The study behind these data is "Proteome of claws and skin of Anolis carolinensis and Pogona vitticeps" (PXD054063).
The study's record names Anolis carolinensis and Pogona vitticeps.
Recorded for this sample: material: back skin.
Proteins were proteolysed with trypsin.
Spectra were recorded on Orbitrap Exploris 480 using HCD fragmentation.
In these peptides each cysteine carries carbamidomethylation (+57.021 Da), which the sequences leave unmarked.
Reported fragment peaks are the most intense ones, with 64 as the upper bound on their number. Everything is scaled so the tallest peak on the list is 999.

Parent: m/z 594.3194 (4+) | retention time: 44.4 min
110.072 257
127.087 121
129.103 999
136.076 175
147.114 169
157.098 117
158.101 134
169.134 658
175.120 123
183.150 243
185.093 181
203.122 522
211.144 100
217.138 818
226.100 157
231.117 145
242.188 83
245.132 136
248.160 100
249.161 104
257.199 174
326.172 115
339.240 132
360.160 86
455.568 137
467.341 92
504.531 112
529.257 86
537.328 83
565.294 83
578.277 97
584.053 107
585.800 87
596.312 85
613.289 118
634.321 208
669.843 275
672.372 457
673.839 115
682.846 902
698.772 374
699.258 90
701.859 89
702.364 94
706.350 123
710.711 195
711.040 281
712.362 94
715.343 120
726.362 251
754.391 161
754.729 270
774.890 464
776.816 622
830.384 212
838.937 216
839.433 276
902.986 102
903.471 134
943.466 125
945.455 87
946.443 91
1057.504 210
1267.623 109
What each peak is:
y1 +K 147.114
y2 +T 248.160
y5 +SDQ 578.277
y6 +H 715.343
y8 +LD 943.466
y9 +N 1057.504
y9^2+ 529.257
y10^2+ +I 585.800
y11 +P 1267.623
y11^2+ 634.321
y12^2+ +P 682.846
y12^3+ 455.568
y13^2+ +S 726.362
y14^2+ +P 774.890
y15^2+ +K 838.937
y16^2+ +K 902.986
y18^3+ +PI 672.372
y18^4+ 504.531
y19^3+ +D 710.711
y20^3+ +M 754.391
b2 +IM 245.132
b3 +D 360.160
y1-H2O 129.103
y12-H2O^2+ 673.839
a2 217.138
int(PS-CO) 157.098
int(PI-CO) 183.150
int(PS) 185.093
int(PI) 211.144
int(IK) 242.188
int(KK) 257.199
int(DPI) 326.172
int(PIK) 339.240
imm(H) 110.072
y19^3+ isotope 711.040
y20^3+ isotope 754.729
y15^2+ isotope 839.433
Putative IDs:
  IMDPIKKPSPPINLDHSDQTK (0.99)
Error: +5.2 ppm; Intensity explained: 64%; Measured neutral mass: 2373.248 Da; Stretches of unproven order: P4-I5, L14-D15, S17-Q19